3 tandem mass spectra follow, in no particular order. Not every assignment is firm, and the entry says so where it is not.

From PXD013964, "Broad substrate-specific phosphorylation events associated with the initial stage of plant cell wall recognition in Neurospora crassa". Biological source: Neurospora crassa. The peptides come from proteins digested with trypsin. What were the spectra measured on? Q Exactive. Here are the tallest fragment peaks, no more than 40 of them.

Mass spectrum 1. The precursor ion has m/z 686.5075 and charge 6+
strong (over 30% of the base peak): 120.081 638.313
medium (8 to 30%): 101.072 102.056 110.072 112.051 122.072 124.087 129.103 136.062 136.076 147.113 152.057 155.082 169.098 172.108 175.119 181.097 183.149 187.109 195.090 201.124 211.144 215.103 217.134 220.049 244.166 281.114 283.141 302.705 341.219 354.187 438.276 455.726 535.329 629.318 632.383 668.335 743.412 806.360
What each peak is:
- 147.11: y1 +K
- 244.17: y2 +P
- 341.22: y3 +P
- 438.28: y4 +P
- 535.33: y5 +P
- 632.38: y6 +P
- 455.73: y8 2+ +PT(+79.97)
- 806.36: b7
- 129.10: y1-H2O
- 354.19: b3-H3PO4
- 283.14: internal-PGQ
- 101.07: immonium Q
- 120.08: immonium F
Call: RNT(+79.97)PSVAPLTSPFPGQPGIASPPPAGPFQQGAPT(+79.97)PPPPPK picked at isotope +1
Estimated confidence: about even

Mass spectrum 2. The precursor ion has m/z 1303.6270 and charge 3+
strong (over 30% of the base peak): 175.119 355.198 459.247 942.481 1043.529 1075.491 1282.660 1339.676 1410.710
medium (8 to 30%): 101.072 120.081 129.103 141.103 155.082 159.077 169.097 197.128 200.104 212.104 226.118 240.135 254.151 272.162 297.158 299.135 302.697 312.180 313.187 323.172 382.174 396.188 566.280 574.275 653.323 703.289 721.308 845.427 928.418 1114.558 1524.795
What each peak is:
- 175.12: y1 +R
- 312.18: y2 +H
- 459.25: y3 +F
- 574.28: y4 +D
- 845.43: y7 +GTI
- 942.48: y8 +P
- 1043.53: y9 +T
- 1114.56: y10 +A
- 1282.66: y12 +PA
- 1339.68: y13 +G
- 1410.71: y14 +A
- 159.08: b2 +TG
- 272.16: b3 +L
- 254.15: b3-H2O
- 355.20: b4-H2O
- 653.32: b8-H2O
- 928.42: b11-H2O
- 1075.49: b12-H2O
- 141.10: internal-PA-CO
- 155.08: internal-PG
- 169.10: internal-PA
- 200.10: internal-AQ
- 212.10: internal-PN
- 226.12: internal-AGP
- 240.14: internal-PAA
- 297.16: internal-AGPA
- 299.14: internal-PNS
- 313.19: internal-AQL
- 101.07: immonium Q
- 120.08: immonium F
Call: TGLTPGGSGSMFPAPS(+79.97)PNSTLFAQLAGPAATPGTIDFHR picked at isotope +2
Estimated confidence: about even
Competing matches: TGLT(+79.97)PGGSGSMFPAPSPNSTLFAQLAGPAATPGTIDFHR picked at isotope +2, less likely; TGLTPGGSGS(+79.97)MFPAPSPNSTLFAQLAGPAATPGTIDFHR picked at isotope +2, less likely; TGLTPGGSGSMFPAPSPNS(+79.97)TLFAQLAGPAATPGTIDFHR picked at isotope +2, less likely

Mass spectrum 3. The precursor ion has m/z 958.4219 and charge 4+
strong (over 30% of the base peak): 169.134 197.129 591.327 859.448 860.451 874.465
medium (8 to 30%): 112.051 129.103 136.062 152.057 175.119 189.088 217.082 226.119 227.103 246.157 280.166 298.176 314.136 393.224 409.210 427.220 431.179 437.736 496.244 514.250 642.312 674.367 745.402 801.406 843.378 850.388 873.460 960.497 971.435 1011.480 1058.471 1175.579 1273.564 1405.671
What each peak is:
- 175.12: y1 +R
- 246.16: y2 +A
- 1405.67: y12-NH3
Call: SSIIDC(+57.02)EDQPSDVETFY(+79.97)RWHVDGRPTNHYAR
Estimated confidence: about even